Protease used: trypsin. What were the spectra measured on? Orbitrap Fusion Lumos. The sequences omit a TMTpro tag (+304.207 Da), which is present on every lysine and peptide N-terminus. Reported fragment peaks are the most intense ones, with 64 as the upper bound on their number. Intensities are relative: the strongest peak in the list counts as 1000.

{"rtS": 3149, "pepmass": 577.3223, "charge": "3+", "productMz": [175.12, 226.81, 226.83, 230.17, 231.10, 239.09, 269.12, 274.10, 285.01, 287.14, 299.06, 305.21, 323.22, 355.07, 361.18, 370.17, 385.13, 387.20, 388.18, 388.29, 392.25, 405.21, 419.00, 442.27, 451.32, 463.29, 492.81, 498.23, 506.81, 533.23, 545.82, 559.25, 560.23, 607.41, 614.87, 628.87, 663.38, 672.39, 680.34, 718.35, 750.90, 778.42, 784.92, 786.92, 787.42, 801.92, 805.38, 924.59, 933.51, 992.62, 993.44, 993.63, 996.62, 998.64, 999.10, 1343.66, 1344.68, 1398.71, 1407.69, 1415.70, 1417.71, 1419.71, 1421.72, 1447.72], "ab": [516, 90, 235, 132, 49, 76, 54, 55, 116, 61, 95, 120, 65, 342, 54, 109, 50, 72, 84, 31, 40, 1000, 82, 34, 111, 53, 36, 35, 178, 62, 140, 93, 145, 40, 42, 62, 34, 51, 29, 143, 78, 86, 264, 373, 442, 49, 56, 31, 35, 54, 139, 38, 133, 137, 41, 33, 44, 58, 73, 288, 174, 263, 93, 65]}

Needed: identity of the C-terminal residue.
R, that is, arginine.

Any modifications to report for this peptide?
Negative.

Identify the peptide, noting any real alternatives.
- KGMSPFSPDR [high, 99%]

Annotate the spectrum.
175.12	y1
387.20	y3
718.35	y6
805.38	y7
993.44	y9
463.29	b3++
506.81	b4++
628.87	b6++
672.39	b7++
778.42	b9++
370.17	y3-NH3
663.38	b7-H2O++
305.21	intact tag

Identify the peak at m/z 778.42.
The peak at m/z 778.42 belongs to b9++, i.e. the first 9 residues (KGMSPFSPD), charge 2+.

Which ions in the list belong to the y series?
y1, y3, y6, y7 and y9.

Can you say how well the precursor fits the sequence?
Calculation gives m/z 577.3232, hence an error of -1.6 ppm.

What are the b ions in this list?
b3, b4, b6, b7 and b9.